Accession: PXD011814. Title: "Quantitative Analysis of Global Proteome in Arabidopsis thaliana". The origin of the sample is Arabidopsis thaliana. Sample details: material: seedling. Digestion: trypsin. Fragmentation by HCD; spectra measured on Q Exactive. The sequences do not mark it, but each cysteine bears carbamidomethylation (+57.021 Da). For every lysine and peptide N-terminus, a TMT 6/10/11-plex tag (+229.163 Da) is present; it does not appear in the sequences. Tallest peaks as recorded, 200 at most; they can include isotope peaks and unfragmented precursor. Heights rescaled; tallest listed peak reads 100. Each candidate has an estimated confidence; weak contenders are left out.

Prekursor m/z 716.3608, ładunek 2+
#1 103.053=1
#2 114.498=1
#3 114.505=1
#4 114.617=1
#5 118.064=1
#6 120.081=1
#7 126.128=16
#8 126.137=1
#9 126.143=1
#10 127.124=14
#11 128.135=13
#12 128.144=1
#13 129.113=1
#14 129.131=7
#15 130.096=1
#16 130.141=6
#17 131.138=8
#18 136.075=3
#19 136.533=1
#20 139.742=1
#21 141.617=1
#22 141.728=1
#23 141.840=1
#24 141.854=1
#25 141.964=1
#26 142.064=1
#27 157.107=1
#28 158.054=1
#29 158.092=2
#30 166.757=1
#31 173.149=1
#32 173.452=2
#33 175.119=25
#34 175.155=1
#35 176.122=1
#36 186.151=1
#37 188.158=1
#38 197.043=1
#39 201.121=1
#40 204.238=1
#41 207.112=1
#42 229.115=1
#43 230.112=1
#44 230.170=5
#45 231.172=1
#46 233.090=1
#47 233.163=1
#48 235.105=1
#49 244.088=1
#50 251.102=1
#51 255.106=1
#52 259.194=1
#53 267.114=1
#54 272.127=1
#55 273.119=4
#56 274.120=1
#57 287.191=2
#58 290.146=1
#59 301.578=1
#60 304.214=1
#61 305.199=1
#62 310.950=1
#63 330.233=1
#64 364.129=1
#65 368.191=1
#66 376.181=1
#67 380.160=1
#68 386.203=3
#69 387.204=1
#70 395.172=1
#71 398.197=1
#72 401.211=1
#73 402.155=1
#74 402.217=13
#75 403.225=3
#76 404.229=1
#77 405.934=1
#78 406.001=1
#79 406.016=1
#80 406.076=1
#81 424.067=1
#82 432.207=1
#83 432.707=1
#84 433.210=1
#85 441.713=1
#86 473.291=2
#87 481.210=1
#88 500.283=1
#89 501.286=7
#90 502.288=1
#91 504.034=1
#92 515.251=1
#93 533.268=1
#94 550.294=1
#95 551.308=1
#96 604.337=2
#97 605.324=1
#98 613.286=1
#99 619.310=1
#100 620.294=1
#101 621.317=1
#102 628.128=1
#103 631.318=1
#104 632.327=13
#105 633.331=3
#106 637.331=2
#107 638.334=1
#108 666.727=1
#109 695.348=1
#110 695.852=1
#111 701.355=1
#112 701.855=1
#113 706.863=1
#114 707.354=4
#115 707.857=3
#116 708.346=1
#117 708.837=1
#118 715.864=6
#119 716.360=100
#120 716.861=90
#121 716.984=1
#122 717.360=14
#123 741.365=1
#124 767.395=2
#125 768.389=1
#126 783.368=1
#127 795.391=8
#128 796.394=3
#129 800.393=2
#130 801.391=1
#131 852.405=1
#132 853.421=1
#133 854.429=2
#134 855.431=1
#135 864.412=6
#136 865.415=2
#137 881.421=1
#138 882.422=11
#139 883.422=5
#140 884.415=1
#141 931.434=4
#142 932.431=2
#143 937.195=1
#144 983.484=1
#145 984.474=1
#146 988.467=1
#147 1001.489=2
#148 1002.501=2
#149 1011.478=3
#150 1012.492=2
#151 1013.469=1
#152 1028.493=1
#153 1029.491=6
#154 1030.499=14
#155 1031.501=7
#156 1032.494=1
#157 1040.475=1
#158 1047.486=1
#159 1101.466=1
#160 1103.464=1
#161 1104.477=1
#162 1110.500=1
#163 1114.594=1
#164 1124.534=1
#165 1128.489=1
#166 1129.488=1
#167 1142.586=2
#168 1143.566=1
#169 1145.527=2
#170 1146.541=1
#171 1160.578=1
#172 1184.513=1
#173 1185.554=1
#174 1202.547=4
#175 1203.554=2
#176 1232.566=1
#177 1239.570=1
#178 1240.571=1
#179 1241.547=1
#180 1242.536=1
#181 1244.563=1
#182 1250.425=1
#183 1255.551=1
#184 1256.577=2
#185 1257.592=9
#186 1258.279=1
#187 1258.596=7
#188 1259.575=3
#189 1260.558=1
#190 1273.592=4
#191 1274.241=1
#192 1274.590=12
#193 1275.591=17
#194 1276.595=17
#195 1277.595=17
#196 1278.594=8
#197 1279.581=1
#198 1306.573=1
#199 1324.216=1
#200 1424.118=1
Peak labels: immonium F 120.081, tag reporter 126.128, tag reporter 127.124, tag reporter 128.135, immonium R 129.113, tag reporter 129.131, tag reporter 130.141, tag reporter 131.138, immonium Y 136.075, y1-H2O 157.107, y1-NH3 158.092, y1 175.119, y1 iso1 176.122, int SF-CO 207.112, tag ion 230.170, tag ion iso1 231.172, int YS-H2O 233.090, int SF 235.105, int YS 251.102, a1 259.194, y2-NH3 273.119, y2-NH3 iso1 274.120, b1 287.191, y2 290.146, y3-NH3 386.203, y3-NH3 iso1 387.204, b2 402.217, b2 iso1 403.225, b2 iso2 404.229, a3 473.291, int VMYS 481.210, b3 501.286, b3 iso1 502.288, y4-NH3 533.268, y4 550.294, b4 632.327, b4 iso1 633.331, y5 637.331, y5 iso1 638.334, parent-H2O++ 707.354, parent-H2O++ iso1 707.857, parent++ 716.360, parent++ iso1 716.861, parent++ iso2 717.360, a5 767.395, y6-NH3 783.368, b5 795.391, b5 iso1 796.394, y6 800.393, y6 iso1 801.391, a6 854.429, a6 iso1 855.431, b6-H2O 864.412, b6-H2O iso1 865.415, b6 882.422, b6 iso1 883.422, y7 931.434, y7 iso1 932.431, a7 1001.489, b7-H2O 1011.478, y8-NH3 1013.469, b7 1029.491, y8 1030.499, y8 iso1 1031.501, y9 1145.527, b9 1257.592, b9 iso1 1258.596
Rank 1: GDVMYSFLDR
Probability: 0.99
Elemental formula: C61[13C]4H99N14[15N]O19S | Share of listed intensity explained: 75% | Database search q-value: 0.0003 | From protein: Large ribosomal subunit protein uL5c (RPL5, O04603) | Location: 148-157 | Species: Arabidopsis thaliana | Precursor neutral mass: 1430.707 Da